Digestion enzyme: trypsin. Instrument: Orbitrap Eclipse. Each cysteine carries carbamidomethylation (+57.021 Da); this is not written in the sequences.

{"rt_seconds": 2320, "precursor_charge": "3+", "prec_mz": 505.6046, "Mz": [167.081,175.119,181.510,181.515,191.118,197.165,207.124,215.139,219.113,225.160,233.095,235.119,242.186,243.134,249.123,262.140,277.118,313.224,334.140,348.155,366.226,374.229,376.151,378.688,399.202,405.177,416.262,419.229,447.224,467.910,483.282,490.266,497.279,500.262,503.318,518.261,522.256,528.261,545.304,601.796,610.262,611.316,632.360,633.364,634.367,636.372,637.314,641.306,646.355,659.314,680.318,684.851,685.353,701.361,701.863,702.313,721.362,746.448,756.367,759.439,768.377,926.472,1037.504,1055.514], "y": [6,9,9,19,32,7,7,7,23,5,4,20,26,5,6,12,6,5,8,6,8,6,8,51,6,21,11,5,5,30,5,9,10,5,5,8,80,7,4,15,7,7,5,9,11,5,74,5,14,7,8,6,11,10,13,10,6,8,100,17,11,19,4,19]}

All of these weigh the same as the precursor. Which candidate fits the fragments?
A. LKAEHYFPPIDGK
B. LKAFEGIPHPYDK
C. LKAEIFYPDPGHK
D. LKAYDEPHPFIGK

Answer: B (LKAFEGIPHPYDK). For the b and y ions, the match counts are 6 for A, 17 for B, 6 for C and 6 for D.

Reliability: 0.99
Labelled peaks: y6 (756.367), y4 (522.256), y11^2 (637.314), y6^2 (378.688), int AF-CO (191.118), y12^3 (467.910), b2 (242.186), int AF (219.113), int AFEG (405.177), int PH (235.119), y8 (926.472), y9 (1055.514), b7 (759.439), y10^2 (601.796), b6 (646.355), y12^2 iso1 (701.863), y2 (262.140), y12^2 (701.361), b9^2 (497.279), int PYD (376.151), int FEG (334.140), int PH-CO (207.124), y9^2 (528.261), int PHPYD (610.262), y5 (659.314), b12^2 (684.851), int FE (277.118), int AFE (348.155), int FE-CO (249.123), b2-NH3 (225.160), int FEGI (447.224), y5-H2O (641.306), b3 (313.224), y9-H2O (1037.504)